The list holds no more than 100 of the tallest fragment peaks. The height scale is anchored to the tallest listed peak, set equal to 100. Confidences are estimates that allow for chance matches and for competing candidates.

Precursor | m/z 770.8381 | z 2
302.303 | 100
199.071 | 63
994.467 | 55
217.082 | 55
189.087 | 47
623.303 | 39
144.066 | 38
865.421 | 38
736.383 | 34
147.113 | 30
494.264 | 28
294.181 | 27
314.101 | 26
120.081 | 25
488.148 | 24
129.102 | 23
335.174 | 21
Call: DTDSQEEIEEAFK
Match confidence: 99%
Intensity explained: 73%
Bond coverage: 8 of 12
Protein match: Calmodulin (G6F51_011310, A0A9P7C4V6)
Residues: 79-91
Taxon: Rhizopus oryzae
Neutral mass: 1539.662 Da
Order not fixed by the main ion series: D1-T2, D3-Q5, E10-A11
Fragment assignments: 147.113 y1, 294.181 y2, 494.264 y4, 623.303 y5, 736.383 y6, 865.421 y7, 994.467 y8, 217.082 b2, 129.102 y1-H2O, 199.071 b2-H2O, 314.101 b3-H2O, 189.087 a2, 120.081 immonium F

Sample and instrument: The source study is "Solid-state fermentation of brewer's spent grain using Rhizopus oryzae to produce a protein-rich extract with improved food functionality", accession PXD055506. Species in the dataset: Hordeum vulgare and Rhizopus arrhizus. Experimental condition: treatment: solid-state fermentation with Rhizopus oryzae; material: brewer's spent grain. Enzyme: trypsin. The measurements used Q Exactive HF as the mass spectrometer and HCD for fragmentation.